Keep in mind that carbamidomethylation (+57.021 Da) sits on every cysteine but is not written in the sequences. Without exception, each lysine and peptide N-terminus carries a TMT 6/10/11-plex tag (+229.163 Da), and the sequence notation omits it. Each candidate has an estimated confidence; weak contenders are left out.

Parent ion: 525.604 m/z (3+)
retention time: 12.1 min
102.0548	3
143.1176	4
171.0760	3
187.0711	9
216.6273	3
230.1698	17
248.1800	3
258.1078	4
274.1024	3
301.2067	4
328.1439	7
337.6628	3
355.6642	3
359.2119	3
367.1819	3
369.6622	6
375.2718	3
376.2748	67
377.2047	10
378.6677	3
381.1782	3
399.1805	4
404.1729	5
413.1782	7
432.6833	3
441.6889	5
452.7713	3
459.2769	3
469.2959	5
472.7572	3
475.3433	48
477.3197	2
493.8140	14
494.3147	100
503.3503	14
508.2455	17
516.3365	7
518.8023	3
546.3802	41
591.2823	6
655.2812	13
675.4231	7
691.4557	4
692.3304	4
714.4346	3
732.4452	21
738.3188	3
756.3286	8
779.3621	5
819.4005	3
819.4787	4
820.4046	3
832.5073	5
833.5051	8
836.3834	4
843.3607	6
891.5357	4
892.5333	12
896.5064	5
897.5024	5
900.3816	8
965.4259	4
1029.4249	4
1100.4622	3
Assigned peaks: 376.2748 y_1 +K; 475.3433 y_2 +V; 546.3802 y_3 +A; 675.4231 y_4 +E; 732.4452 y_5 +G; 819.4787 y_6 +S; 377.2047 b_1 +M(ox); 508.2455 b_2 +M; 655.2812 b_3 +M(ox); 756.3286 b_4 +T; 843.3607 b_5 +S; 900.3816 b_6 +G; 1029.4249 b_7 +E; 1100.4622 b_8 +A; 714.4346 y_5-H2O; 591.2823 b_3-CH4SO; 692.3304 b_4-CH4SO; 738.3188 b_4-H2O; 779.3621 b_5-CH4SO; 836.3834 b_6-CH4SO; 965.4259 b_7-CH4SO; 187.0711 int(GE); 258.1078 int(GEA); 274.1024 int(SGE); 102.0548 immonium E; 230.1698 whole tag
Candidates, best first:
  M(ox)MM(ox)TSGEAVK, 0.95
Molecular formula: C59[13C]8H117N13[15N]2O21S3
Intensity explained: 54%
Backbone bonds with an ion: 9 of 9
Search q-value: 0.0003
Protein: ADP/ATP translocase (CTHT_0015330, G0S1Y8)
Residues: 248-257
Taxon: Chaetomium thermophilum
Residues the ladder does not order: none

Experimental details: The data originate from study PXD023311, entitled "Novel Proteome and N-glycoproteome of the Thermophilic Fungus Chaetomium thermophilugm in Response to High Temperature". Sample species: Thermochaetoides thermophila. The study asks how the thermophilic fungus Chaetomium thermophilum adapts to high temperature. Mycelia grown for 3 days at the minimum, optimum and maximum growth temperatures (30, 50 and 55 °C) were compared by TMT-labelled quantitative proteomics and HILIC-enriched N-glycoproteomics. The sample: strain: CGMCC 3.17990; material: mycelium; medium: CCM medium; time: 3 days growth; temperature: 30, 50 and 55 °C mixed in one TMT set; fraction: 17. The digest was prepared with trypsin. The instrument was Q Exactive Plus, and the fragmentation method was HCD.